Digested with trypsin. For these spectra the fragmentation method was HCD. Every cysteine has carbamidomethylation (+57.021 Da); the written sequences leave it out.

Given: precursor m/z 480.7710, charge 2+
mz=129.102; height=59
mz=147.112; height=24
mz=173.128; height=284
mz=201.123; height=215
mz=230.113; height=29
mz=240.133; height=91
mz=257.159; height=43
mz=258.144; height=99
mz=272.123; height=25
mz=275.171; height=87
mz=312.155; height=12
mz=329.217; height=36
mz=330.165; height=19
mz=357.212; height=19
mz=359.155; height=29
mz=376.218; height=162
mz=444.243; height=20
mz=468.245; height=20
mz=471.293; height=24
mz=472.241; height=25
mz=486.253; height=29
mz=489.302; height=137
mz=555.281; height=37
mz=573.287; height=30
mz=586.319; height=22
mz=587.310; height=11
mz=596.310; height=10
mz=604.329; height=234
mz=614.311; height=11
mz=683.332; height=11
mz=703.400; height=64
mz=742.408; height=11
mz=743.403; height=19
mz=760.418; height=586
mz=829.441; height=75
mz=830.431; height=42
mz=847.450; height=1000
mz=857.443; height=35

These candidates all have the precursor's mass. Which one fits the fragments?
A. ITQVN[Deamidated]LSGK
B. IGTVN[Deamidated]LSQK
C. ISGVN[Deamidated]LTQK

Answer: C (ISGVN[Deamidated]LTQK). A count of matched b and y ions gives 2 for A, 4 for B and 12 for C.

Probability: 0.99
Fragment annotation:
m/z 129.102: y1-H2O
m/z 147.112: y1
m/z 173.128: a2
m/z 201.123: b2
m/z 230.113: int(TQ)
m/z 240.133: b3-H2O
m/z 257.159: y2-H2O
m/z 258.144: b3
m/z 272.123: int(GVN[Deamidated])
m/z 275.171: y2
m/z 312.155: int(N[Deamidated]LT-H2O)
m/z 329.217: a4
m/z 330.165: int(N[Deamidated]LT)
m/z 357.212: b4
m/z 359.155: int(SGVN[Deamidated])
m/z 376.218: y3
m/z 444.243: a5
m/z 471.293: y4-H2O
m/z 472.241: b5
m/z 489.302: y4
m/z 586.319: y5-H2O
m/z 604.329: y5
m/z 703.400: y6
m/z 742.408: y7-H2O
m/z 760.418: y7
m/z 829.441: y8-H2O
m/z 830.431: y8-NH3
m/z 847.450: y8